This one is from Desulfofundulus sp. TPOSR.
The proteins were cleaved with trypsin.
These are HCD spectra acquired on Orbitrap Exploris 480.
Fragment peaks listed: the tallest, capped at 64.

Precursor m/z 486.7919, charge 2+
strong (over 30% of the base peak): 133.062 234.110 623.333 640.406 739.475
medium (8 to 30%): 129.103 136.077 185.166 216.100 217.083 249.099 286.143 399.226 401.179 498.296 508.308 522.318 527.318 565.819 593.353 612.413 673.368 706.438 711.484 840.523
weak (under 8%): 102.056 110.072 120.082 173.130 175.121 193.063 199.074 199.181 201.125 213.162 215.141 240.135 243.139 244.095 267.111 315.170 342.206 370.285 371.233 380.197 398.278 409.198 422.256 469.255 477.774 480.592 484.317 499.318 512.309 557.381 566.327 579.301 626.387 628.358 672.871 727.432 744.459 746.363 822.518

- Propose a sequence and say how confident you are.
  KLGVEIVTN [99%]

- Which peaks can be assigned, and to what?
  y1 133.062 | y2 234.110 | b6 640.406 | b7 739.475 | y2-NH3 217.083 | int IV-CO 185.166 | b5 527.318 | b8 840.523 | int LGVE 399.226 | a7 711.484 | a6 612.413 | int GVE 286.143 | y2-H2O 216.100 | b4 398.278 | int VT 201.125 | b8-H2O 822.518 | int VT-CO 173.130 | imm(E) 102.056 | int VEI 342.206 | y3-H2O 315.170 | int IV 213.162 | a4 370.285

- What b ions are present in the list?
  b4, b5, b6, b7 and b8.

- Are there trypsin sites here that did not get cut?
  1 missed, following K1.

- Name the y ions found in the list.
  y1 and y2.